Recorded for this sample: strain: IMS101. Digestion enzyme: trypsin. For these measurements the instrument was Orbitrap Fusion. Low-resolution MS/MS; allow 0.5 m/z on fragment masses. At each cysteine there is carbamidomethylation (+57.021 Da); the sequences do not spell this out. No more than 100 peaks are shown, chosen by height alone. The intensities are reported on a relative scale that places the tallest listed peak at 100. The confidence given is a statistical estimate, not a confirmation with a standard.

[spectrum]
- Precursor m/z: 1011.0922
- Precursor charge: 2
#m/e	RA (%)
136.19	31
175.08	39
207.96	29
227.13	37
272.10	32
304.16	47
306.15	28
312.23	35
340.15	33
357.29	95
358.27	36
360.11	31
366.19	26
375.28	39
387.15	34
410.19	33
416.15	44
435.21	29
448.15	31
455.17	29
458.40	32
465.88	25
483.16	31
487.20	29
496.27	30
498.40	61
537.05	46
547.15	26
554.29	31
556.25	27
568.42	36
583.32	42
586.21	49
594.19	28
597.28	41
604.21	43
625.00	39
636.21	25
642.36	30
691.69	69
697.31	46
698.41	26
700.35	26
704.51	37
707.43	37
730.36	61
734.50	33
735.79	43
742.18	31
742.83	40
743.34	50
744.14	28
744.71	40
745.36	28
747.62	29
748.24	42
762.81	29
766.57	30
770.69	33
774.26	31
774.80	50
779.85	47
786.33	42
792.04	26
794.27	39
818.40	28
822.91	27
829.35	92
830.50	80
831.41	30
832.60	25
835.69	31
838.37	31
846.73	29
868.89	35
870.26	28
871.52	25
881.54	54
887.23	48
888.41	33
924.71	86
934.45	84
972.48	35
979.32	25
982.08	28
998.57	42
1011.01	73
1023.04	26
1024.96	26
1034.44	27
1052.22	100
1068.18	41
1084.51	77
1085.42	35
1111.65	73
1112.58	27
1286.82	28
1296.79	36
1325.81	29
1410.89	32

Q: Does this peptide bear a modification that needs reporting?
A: No, nothing to report.

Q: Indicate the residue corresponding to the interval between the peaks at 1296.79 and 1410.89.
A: Spacing 114.10 -> asparagine (N), residue mass 114.04.

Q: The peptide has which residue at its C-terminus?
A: K, lysine.

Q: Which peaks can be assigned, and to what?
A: 227.13 [b2], 312.23 [a3], 357.29 [y3], 458.40 [y4], 498.40 [b5], 556.25 [y10^2], 707.43 [b7-18], 998.57 [y9], 1111.65 [y10], 1112.58 [y10 isotope], 1296.79 [y12], 1410.89 [y13]

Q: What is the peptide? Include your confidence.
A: ILLTGINGQLGNQLQTPLK
Estimated confidence: almost certain

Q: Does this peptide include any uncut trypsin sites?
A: No.

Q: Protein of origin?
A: dTDP-4-dehydrorhamnose reductase (Tery_1344, Q116B5), residues 3 to 21.

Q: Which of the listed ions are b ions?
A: b2 and b5.

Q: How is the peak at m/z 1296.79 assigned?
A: The peak at m/z 1296.79 comes from y12, that is, the last 12 residues (GQLGNQLQTPLK), charge 1+.